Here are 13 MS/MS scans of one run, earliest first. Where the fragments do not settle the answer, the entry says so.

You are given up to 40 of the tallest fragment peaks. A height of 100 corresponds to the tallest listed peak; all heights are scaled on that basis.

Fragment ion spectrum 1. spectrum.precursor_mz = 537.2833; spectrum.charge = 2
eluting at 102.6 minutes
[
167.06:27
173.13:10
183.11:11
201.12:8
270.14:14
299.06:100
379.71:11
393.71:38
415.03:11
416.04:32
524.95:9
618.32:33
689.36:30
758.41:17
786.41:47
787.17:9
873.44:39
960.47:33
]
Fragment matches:
* 173.13 = a2
* 183.11 = b2-H2O
* 201.12 = b2
* 270.14 = b3-H2O
* 393.71 = y7++
* 618.32 = y5
* 689.36 = y6
* 786.41 = y7
* 873.44 = y8
* 960.47 = y9
Rank 1: LSSPATLNS(fo)R (low, 60%) or LSSPAT(fo)LNSR (very low, 25%)
The peaks do not settle the modification site.
Taxon: Sus scrofa

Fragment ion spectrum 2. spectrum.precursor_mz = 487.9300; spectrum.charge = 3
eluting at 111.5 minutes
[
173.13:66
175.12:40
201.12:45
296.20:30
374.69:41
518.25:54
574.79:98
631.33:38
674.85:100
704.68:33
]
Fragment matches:
* 173.13 = a2
* 175.12 = y1
* 201.12 = b2
* 296.20 = b3-H2O
* 374.69 = y5++
* 518.25 = y8++
* 574.79 = y9++
* 631.33 = y10++
* 674.85 = y11++
Rank 1: LSIIATDH(ox)TYRR (medium, 70%)

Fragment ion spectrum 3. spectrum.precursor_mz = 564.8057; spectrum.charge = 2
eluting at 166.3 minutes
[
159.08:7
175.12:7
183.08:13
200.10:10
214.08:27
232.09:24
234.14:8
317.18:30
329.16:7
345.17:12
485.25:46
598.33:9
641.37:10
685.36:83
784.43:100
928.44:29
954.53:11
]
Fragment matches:
* 175.12 = y1
* 214.08 = b3-H2O
* 232.09 = b3
* 317.18 = a4
* 329.16 = y3
* 345.17 = b4
* 485.25 = y5
* 598.33 = y6
* 685.36 = y7
* 784.43 = y8
* 954.53 = y10
Rank 1: SSGIVSLGVGD(-h2o)R (fairly high, 85%)
Elemental formula: C47H81N15O17
Calculated monoisotopic mass: 1127.5935 Da
Taxon: Homo sapiens

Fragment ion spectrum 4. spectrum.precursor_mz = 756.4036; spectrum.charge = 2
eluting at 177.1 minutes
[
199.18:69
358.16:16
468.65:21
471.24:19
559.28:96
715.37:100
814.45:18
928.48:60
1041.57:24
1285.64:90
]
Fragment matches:
* 199.18 = a2
* 358.16 = int. IDE
* 471.24 = b4
* 559.28 = y5
* 715.37 = y6
* 814.45 = y7
* 928.48 = y8
* 1041.57 = y9
* 1285.64 = y11
Rank 1: IIDELNVK(fo)PEGTR (fairly high, 90%)
Elemental formula: C65H110N18O23
Calculated monoisotopic mass: 1510.7991 Da
Taxon: Homo sapiens

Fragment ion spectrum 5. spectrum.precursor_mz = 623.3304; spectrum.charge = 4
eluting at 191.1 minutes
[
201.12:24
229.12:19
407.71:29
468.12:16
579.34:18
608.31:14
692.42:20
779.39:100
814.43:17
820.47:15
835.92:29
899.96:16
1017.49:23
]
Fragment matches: none
Rank 1: no reliable match

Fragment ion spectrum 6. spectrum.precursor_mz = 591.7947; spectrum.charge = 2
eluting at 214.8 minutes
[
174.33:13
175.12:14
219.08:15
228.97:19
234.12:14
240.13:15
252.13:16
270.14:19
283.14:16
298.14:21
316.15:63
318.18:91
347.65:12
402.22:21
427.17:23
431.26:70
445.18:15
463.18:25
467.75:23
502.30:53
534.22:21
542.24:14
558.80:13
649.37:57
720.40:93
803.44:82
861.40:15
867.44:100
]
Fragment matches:
* 219.08 = int. M(ox)A
* 298.14 = b3-H2O
* 316.15 = b3
* 318.18 = y3
* 431.26 = y4
* 445.18 = b4-H2O
* 463.18 = b4
* 502.30 = y5
* 534.22 = b5
* 649.37 = y6
* 720.40 = y7
* 803.44 = y8-CH4SO
* 867.44 = y8
Rank 1: (fo)-SSIM(ox)AFAIGNK (medium, 75%) or SS(fo)IM(ox)AFAIGNK (very low, 5%) or S(fo)SIM(ox)AFAIGNK (very low, 5%)
The peaks do not settle the modification site.
Taxon: Homo sapiens

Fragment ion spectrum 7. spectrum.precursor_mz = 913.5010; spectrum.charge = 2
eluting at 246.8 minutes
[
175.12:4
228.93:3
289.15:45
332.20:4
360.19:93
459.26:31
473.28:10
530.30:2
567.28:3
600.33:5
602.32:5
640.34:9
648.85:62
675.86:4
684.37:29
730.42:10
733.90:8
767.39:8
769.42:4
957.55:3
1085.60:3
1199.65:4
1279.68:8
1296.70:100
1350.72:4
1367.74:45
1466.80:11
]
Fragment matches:
* 175.12 = y1
* 289.15 = b2
* 332.20 = a3
* 360.19 = b3
* 459.26 = b4
* 473.28 = y4
* 530.30 = b5
* 567.28 = int. PNQNL
* 600.33 = y10++
* 602.32 = y5
* 640.34 = y11-NH3++
* 648.85 = y11++
* 675.86 = y12-NH3++
* 684.37 = y12++
* 730.42 = y6
* 733.90 = y13++
* 769.42 = y14++
* 957.55 = y8
* 1085.60 = y9
* 1199.65 = y10
* 1279.68 = y11-NH3
* 1296.70 = y11
* 1350.72 = y12-NH3
* 1367.74 = y12
* 1466.80 = y13
Rank 1: (fo)-LFAVAPNQNLKEQGLR (fairly high, 85%)
Elemental formula: C81H132N24O24
Calculated monoisotopic mass: 1824.9846 Da
Taxon: Homo sapiens

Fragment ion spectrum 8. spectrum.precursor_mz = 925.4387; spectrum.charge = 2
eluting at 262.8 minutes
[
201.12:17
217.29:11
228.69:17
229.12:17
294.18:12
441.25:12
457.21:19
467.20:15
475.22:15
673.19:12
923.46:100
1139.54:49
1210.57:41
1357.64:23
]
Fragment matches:
* 201.12 = a2
* 229.12 = b2
* 294.18 = y2
* 441.25 = y3
* 475.22 = b4-H2O
* 923.46 = y7
* 1139.54 = y9
* 1210.57 = y10
* 1357.64 = y11
Rank 1: EVYTFASEPND(cam)VFFK (medium, 70%)

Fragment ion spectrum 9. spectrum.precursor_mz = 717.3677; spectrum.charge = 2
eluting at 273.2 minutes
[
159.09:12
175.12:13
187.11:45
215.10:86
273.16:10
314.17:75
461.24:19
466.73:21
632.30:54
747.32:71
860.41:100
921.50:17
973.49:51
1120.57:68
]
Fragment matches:
* 175.12 = y1
* 187.11 = a2
* 215.10 = b2
* 314.17 = b3
* 461.24 = b4
* 632.30 = y6
* 747.32 = y7
* 860.41 = y8
* 973.49 = y9
* 1120.57 = y10
Rank 1: DVVFLLDGS(fo)EGVR (fairly high, 85%)
Elemental formula: C63H100N16O22
Calculated monoisotopic mass: 1432.7198 Da
Taxon: Homo sapiens

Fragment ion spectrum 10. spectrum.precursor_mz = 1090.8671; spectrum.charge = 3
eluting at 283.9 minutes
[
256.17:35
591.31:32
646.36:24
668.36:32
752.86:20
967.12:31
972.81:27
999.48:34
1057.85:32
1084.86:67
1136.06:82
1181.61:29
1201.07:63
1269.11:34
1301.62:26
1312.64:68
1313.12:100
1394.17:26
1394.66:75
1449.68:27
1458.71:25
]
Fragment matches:
* 256.17 = b3
* 591.31 = y10++
* 646.36 = b6
* 668.36 = y6
* 752.86 = b14++
* 999.48 = b9
* 1084.86 = parent-NH3+++
* 1136.06 = y20++
* 1181.61 = y10
* 1269.11 = y22++
* 1301.62 = b23++
* 1312.64 = y23++
* 1394.17 = y24++
* 1394.66 = y12-NH3
* 1449.68 = y25-NH3++
Rank 1: VGVVQYSHEGTFEAIQLDDERIDSLSSFK via the M+1 peak (fairly high, 85%)
Elemental formula: C144H221N37O50
Calculated monoisotopic mass: 3268.5888 Da
Taxon: Homo sapiens

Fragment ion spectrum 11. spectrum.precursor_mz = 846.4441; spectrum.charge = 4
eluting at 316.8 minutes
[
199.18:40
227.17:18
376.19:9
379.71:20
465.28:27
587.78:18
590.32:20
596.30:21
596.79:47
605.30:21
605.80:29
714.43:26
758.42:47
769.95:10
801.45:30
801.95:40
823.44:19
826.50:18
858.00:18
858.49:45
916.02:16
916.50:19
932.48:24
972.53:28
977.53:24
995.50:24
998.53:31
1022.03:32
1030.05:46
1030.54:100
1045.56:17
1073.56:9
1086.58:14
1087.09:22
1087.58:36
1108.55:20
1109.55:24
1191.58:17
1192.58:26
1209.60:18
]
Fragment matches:
* 199.18 = a2
* 227.17 = b2
* 376.19 = y3
* 379.71 = y7++
* 465.28 = b4
* 590.32 = y5
* 596.30 = b11-H2O++
* 596.79 = b11-NH3++
* 605.30 = b11++
* 605.80 = b11++ isotope
* 758.42 = y7
* 823.44 = b7
* 916.50 = y16++
* 932.48 = y9
* 1022.03 = y18-H2O++
* 1045.56 = y10
* 1087.58 = y19++
* 1108.55 = b10
* 1109.55 = b10 isotope
* 1191.58 = b11-H2O
* 1192.58 = b11-NH3
* 1209.60 = b11
Rank 1: IITHPNFNGNTLDND(cam)IM(ox)LIKLSSPATLNSR (very low, 25%) or IITHPNFNGNTLD(cam)NDIM(ox)LIKLSSPATLNSR (very low, 5%) or IITHPNFNGNTLDNDIM(ox)LIK(cam)LSSPATLNSR (very low, 5%)
The peaks do not settle the modification site.

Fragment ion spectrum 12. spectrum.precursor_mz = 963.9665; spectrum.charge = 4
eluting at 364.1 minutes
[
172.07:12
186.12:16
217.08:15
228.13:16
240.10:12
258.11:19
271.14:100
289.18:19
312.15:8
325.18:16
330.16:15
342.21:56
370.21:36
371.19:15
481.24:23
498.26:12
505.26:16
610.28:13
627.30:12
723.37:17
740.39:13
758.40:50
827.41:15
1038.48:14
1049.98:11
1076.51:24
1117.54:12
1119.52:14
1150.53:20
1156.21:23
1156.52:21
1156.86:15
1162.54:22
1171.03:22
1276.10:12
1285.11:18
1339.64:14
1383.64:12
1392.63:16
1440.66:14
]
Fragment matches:
* 172.07 = int. GN
* 217.08 = int. SE
* 228.13 = int. VQ
* 240.10 = int. QE-H2O
* 258.11 = int. QE
* 271.14 = b3
* 289.18 = y3
* 312.15 = int. ELS-H2O
* 330.16 = int. ELS
* 342.21 = a4
* 370.21 = b4
* 371.19 = y8-NH3++
* 481.24 = b5-NH3
* 498.26 = b5
* 505.26 = y5
* 610.28 = b6-NH3
* 627.30 = b6
* 723.37 = b7-NH3
* 740.39 = b7
* 758.40 = y8
* 827.41 = b8
* 1038.48 = y28+++
* 1049.98 = y19++
* 1150.53 = b31+++
* 1171.03 = y21++
* 1383.64 = y25-H2O++
* 1392.63 = y25++
* 1440.66 = y26-NH3++
Rank 1: VGNVQELSELSEQVLETLH(ox)DAM(ox)HETLC(cam)PGVTDAAK (very low, 15%) or VGNVQELSELSEQVLETLHDAM(ox)H(ox)ETLC(cam)PGVTDAAK (very low, 15%)
The peaks do not settle the modification site.

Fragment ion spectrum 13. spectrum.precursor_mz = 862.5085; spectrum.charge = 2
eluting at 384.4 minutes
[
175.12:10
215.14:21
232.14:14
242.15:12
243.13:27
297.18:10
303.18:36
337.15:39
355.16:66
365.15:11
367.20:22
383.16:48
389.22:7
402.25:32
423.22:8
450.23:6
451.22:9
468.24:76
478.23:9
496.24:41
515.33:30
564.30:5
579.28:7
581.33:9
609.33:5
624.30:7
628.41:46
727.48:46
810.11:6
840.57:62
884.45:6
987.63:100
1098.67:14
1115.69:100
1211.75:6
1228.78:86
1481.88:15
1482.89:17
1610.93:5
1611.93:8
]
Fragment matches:
* 175.12 = y1
* 215.14 = a2
* 232.14 = y2
* 242.15 = int. LQ
* 243.13 = b2
* 303.18 = y3
* 367.20 = int. D(-h2o)GVL
* 383.16 = int. ED(-h2o)GV
* 389.22 = int. LQF
* 402.25 = y4
* 468.24 = a5
* 478.23 = b5-H2O
* 496.24 = b5
* 515.33 = y5
* 581.33 = a6
* 609.33 = b6
* 628.41 = y6
* 727.48 = y7
* 840.57 = y8
* 884.45 = b8
* 987.63 = y9
* 1098.67 = y10-NH3
* 1115.69 = y10
* 1211.75 = y11-NH3
* 1228.78 = y11
* 1481.88 = y14
* 1482.89 = y14 isotope
* 1610.93 = y15
* 1611.93 = y15 isotope
Rank 1: IED(-h2o)GVLQFLVLLVAGR (fairly high, 85%)
Elemental formula: C81H134N20O21
Calculated monoisotopic mass: 1723.0032 Da
Taxon: Homo sapiens

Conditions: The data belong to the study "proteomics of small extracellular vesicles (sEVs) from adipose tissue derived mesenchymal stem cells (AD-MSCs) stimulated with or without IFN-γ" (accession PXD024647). Source organism: Homo sapiens. The study asks how interferon-gamma pre-conditioning of human adipose tissue-derived mesenchymal stem cells changes the protein cargo of their small extracellular vesicles, which are tested as a therapy for liver cirrhosis. Vesicles from unstimulated and IFN-gamma-stimulated cells were compared by label-free proteomics, one preparation per condition. The sample: strain: adipose tissue-derived mesenchymal stem cells (passage 4); material: small extracellular vesicles from culture supernatant; treatment: none (control); medium: serum-free advanced DMEM with GlutaMAX; time: 48 h conditioning; extract: ultracentrifugation-enriched small extracellular vesicles, tryptic digest. Protein cleavage by trypsin. For these measurements the instrument was Q Exactive HF.